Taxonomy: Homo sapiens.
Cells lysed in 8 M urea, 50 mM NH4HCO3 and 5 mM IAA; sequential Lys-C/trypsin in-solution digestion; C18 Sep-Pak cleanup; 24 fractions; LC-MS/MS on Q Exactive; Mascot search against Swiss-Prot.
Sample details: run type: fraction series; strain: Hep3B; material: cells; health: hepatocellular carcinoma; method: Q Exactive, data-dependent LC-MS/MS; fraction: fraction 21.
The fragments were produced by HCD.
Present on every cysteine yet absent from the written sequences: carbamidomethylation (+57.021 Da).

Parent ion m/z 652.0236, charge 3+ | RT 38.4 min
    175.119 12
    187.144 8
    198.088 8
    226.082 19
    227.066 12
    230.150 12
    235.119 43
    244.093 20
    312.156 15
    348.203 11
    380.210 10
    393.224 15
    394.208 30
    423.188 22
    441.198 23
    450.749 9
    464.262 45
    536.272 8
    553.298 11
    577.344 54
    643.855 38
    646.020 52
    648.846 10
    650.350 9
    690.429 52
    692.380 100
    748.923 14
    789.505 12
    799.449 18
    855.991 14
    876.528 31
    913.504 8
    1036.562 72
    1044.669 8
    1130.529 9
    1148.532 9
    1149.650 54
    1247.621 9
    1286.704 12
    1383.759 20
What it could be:
1. QDITLPHLCSVLLAFAR (prob. 0.99)
Mods: only the fixed ones | Chemical formula: C88H144N24O24S | Monoisotopic mass: 1953.0506 Da | Mass error: -0.8 ppm | Share of listed intensity explained: 87% | From protein: FAST kinase domain-containing protein 4 (TBRG4, Q969Z0) | Position in protein: 362-378 | Taxon: Homo sapiens | Measured neutral mass: 1953.049 Da
Assigned peaks: 175.12 [y_1]; 226.08 [b_2-H2O]; 227.07 [b_2-NH3]; 235.12 [internal PH]; 244.09 [b_2]; 348.20 [internal LPH]; 393.22 [y_3]; 394.21 [b_7-H2O(2+)]; 441.20 [b_4-NH3]; 450.75 [b_8-H2O(2+)]; 464.26 [y_4]; 553.30 [b_5-H2O]; 577.34 [y_5]; 643.86 [y_11(2+)]; 646.02 [precursor-H2O(3+)]; 650.35 [b_6-H2O]; 690.43 [y_6]; 692.38 [y_12(2+)]; 748.92 [y_13(2+)]; 789.51 [y_7]; 799.45 [y_14(2+)]; 855.99 [y_15(2+)]; 876.53 [y_8]; 913.50 [y_16(2+)]; 1036.56 [y_9]; 1148.53 [b_10-NH3]; 1149.65 [y_10]; 1286.70 [y_11]; 1383.76 [y_12]